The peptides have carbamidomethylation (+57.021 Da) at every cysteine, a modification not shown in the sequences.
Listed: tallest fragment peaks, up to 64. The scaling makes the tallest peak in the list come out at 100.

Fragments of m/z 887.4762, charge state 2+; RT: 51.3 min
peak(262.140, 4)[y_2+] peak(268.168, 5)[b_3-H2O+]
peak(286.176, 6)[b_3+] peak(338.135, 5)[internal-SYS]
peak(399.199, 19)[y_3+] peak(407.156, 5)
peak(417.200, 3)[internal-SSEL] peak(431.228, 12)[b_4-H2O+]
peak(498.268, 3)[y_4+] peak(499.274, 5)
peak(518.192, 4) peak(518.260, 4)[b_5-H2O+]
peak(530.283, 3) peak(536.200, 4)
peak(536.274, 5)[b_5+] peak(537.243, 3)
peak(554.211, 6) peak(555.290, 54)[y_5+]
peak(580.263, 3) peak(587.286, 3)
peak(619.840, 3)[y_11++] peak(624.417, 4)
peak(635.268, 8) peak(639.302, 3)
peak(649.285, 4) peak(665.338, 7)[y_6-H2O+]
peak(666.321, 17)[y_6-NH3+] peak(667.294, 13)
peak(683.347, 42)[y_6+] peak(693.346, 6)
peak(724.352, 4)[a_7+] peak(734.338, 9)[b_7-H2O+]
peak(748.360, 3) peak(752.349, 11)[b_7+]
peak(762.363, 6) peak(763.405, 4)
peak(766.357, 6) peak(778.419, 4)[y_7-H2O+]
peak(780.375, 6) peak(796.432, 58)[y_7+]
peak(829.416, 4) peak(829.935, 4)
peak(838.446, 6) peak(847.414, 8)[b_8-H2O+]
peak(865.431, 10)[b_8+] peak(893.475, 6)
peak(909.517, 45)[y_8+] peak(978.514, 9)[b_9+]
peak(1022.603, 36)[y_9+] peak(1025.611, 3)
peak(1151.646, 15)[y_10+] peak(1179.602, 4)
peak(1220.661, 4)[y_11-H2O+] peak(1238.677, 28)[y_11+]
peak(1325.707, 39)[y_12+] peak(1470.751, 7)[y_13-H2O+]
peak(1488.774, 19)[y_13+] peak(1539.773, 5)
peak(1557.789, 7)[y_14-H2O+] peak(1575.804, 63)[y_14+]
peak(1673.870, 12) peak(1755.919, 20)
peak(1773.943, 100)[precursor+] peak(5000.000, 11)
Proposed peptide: VVSYSSELLLQGVHDK (prob. 99%)
Mods: none; Molecular formula: C79H128N20O26; Theoretical neutral mass: 1772.9309 Da; Intensity explained: 79%; Protein: Costars domain-containing protein (BJG266_LOCUS26549, A0A813R2B4); Measured neutral mass: 1772.938 Da

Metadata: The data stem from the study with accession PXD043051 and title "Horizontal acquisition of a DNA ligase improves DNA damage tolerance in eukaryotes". The sample material stems from Adineta vaga. The protease here was trypsin. The peptides were measured on timsTOF Pro.